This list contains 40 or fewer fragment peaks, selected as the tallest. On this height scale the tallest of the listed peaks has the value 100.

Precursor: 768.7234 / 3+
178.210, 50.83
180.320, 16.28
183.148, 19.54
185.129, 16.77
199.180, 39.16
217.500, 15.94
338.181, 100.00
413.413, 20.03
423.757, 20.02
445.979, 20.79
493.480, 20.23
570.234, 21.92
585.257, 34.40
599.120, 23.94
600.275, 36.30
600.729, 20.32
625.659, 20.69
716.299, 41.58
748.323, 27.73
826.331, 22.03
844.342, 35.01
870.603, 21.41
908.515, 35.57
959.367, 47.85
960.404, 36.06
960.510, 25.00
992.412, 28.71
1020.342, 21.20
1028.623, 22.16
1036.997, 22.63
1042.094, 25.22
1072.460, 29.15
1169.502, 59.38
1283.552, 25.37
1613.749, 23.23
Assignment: ILQKNPDVINPLDEDFDYR
Reliability: 0.90
Theoretical neutral mass: 2303.1434 Da; Intensity explained: 46%; Bond coverage: 8 of 18; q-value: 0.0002; Protein's organism: Mycolicibacterium smegmatis; Measured neutral mass: 2303.148 Da
Fragment matches:
338.181 y2 +YR
600.275 y4 +FD
844.342 y6 +ED
959.367 y7 +D
1072.460 y8 +L
1169.502 y9 +P
585.257 y9(2+)
1283.552 y10 +N
908.515 b8
826.331 y6-18
199.180 a2
570.234 internal PLDED

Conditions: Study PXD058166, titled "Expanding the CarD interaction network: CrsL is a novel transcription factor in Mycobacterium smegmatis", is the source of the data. Organism: Mycolicibacterium smegmatis. Recorded for this sample: material: cells; genotype: wild type (untagged); time: stationary phase (24 h); medium: Middlebrook 7H9 with 0.2% glycerol and 0.05% Tween 80; extract: anti-FLAG immunoprecipitation eluate. The proteins underwent trypsin digestion. Acquisition: HCD on Orbitrap Fusion Lumos.